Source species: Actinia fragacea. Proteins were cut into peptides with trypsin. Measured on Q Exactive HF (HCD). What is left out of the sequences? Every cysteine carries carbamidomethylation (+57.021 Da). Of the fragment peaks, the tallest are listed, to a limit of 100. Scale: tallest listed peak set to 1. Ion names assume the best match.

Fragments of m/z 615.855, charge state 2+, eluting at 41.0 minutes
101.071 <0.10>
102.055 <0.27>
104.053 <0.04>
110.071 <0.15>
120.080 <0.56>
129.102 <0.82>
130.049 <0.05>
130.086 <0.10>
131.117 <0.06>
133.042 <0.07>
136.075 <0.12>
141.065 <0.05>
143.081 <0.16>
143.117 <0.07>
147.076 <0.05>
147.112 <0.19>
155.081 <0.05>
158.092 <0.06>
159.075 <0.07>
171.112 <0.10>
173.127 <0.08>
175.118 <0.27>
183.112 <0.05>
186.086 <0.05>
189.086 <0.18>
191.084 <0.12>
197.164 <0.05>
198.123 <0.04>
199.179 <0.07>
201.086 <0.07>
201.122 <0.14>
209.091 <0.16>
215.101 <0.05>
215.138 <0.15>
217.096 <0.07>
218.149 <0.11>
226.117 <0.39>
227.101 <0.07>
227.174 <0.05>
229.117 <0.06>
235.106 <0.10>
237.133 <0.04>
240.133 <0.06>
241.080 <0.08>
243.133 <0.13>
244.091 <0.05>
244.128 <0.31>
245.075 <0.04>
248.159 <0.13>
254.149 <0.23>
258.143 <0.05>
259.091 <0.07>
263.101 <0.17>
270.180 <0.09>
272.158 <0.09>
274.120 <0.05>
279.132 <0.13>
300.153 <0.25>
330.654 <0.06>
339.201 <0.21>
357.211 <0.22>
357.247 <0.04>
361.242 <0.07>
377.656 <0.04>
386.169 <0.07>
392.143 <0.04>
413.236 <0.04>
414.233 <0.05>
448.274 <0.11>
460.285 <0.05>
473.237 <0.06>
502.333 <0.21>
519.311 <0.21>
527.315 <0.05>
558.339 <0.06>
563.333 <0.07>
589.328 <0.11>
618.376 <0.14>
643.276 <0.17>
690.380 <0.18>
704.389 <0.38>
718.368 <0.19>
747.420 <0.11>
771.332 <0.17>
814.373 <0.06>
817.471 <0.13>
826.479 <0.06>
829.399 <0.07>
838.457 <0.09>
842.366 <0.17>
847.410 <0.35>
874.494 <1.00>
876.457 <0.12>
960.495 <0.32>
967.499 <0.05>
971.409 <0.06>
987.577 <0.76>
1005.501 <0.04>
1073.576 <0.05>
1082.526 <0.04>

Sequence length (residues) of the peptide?
Length: 11 residues.

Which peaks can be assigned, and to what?
y(1) +R = 175.118, y(4) +TLI = 502.333, y(6) +SD = 704.389, y(7) +I = 817.471, y(8) +G = 874.494, y(9) +L = 987.577, y(10) 2+ +K = 558.339, b(2) +DK = 244.128, b(3) +L = 357.211, b(4) +G = 414.233, b(5) +I = 527.315, y(1)-NH3 = 158.092, b(2)-H2O = 226.117, b(2)-NH3 = 227.101, b(3)-H2O = 339.201, int(GIS-H2O) = 240.133, int(GIS) = 258.143

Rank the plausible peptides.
{"DKLGISDTLIR": 0.99}

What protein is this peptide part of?
cystathionine gamma-lyase (LOC116290948, A0A6P8HG42, Actinia tenebrosa), residues 363 to 373.

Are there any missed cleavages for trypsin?
1 skipped, after K2.

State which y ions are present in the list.
y1, y4, y6, y7, y8, y9 and y10.

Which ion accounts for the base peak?
The ion y(8) accounts for m/z 874.494: the last 8 residues (GISDTLIR), charge 1+.